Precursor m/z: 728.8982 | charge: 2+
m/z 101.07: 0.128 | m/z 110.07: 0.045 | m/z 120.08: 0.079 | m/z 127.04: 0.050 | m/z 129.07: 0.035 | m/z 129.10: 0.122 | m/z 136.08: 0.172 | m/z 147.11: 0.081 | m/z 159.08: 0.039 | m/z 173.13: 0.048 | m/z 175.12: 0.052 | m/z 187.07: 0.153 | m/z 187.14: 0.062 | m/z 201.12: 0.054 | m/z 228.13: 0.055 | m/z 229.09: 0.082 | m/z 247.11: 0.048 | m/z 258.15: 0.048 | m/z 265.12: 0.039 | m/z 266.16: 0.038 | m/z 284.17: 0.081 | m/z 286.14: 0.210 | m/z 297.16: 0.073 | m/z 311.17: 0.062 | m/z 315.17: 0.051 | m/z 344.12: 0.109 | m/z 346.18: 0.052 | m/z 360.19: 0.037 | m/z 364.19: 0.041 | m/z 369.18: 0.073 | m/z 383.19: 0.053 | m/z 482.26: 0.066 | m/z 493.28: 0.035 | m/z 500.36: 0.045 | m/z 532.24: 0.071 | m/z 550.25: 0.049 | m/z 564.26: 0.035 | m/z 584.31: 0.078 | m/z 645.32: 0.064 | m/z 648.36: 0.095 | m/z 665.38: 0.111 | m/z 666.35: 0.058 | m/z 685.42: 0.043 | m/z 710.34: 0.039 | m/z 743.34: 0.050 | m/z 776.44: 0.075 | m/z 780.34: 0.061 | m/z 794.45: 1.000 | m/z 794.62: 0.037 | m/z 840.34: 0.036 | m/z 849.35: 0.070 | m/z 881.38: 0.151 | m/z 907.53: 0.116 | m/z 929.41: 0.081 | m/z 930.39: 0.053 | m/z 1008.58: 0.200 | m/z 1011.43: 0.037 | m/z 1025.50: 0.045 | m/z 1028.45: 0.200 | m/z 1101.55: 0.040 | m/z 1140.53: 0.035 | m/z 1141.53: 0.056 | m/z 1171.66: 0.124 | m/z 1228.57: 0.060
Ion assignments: 147.11 (y1 +K), 284.17 (y2 +H), 584.31 (y6), 794.45 (y8 +PL), 907.53 (y9 +I), 1008.58 (y10 +T), 1171.66 (y11 +Y), 187.07 (b2 +GE), 286.14 (b3 +V), 550.25 (b5 +YT), 129.10 (y1-H2O), 266.16 (y2-H2O), 776.44 (y8-H2O), 532.24 (b5-H2O), 645.32 (b6-H2O), 159.08 (a2), 258.15 (a3), 228.13 (internal LGG), 247.11 (internal YT-H2O), 265.12 (internal YT), 315.17 (internal LGGS), 346.18 (internal VYT-H2O), 364.19 (internal VYT), 110.07 (H immonium), 136.08 (Y immonium)
Assignment: GEVYTIPLGGSVHK
Reliability: 0.99
Molecular formula: C66H105N17O20
Theoretical neutral mass: 1455.7722 Da
Precursor mass error: +6.6 ppm
Cleavages seen: 8 of 13
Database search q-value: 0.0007
Precursor neutral mass: 1455.782 Da

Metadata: Digestion enzyme: trypsin. Fragmentation | HCD.